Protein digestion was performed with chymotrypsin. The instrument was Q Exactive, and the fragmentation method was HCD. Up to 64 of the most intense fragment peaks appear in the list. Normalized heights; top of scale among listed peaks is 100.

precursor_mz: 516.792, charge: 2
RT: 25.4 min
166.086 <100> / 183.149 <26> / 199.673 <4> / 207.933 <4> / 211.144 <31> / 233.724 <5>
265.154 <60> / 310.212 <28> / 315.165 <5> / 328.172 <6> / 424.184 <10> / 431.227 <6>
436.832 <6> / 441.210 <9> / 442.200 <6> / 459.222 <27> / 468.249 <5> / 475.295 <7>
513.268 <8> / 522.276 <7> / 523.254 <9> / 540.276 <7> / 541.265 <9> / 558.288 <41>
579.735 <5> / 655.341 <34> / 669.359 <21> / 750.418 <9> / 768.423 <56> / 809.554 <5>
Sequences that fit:
* VGSSQVPIVF - 99%
Modified residues: none
Molecular formula: C48H77N11O14
Backbone bonds with an ion: 5 of 9
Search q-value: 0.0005
Measured neutral mass: 1031.569 Da
Order not shown by the fragments: V1-Q5
Annotated peaks: 166.086 -> y1 | 265.154 -> y2 | 768.423 -> b8 | 558.288 -> b6 | 655.341 -> b7 | 211.144 -> int. PI | 310.212 -> int. VPI | 459.222 -> b5 | 183.149 -> int. PI-CO | 750.418 -> b8-H2O | 541.265 -> b6-NH3 | 441.210 -> b5-H2O | 540.276 -> b6-H2O | 475.295 -> y4 | 431.227 -> a5 | 442.200 -> b5-NH3 | 315.165 -> int. SQV